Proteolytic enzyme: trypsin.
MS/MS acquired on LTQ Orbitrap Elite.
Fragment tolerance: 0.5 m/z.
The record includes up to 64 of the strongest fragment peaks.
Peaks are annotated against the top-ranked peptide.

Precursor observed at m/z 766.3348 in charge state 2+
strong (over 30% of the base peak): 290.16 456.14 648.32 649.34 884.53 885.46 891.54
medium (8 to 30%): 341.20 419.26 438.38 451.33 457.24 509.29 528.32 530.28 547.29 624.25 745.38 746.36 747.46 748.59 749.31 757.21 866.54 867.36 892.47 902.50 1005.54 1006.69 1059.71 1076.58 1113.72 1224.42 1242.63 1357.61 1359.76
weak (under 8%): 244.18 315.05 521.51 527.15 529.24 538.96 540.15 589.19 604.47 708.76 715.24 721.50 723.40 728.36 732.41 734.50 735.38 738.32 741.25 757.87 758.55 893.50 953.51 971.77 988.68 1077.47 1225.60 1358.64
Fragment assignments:
648.32: y5
884.53: b9
456.14: b5
290.16: y2
885.46: b9 isotope
649.34: y5 isotope
891.54: y7
1357.61: b13
547.29: y4
745.38: y6-H2O
892.47: y7 isotope
1005.54: y8
1076.58: y9
419.26: y3
457.24: b5 isotope
1006.69: y8 isotope
757.21: parent-H2O++
341.20: b4
867.36: b9-NH3
1242.63: b12
509.29: b6-H2O
624.25: b7-NH3
530.28: y4-NH3
1358.64: b13 isotope
538.96: y9++
1077.47: y9 isotope
527.15: b6
Peptide call: (-17.03)-QTAGDANKDTQEDR - 99%
Mods: cyclisation to pyroglutamate on the N-terminus
Error: +0.3 ppm
Matched intensity: 65%
Residues whose order the peaks leave open: Q1-G4, K8-D9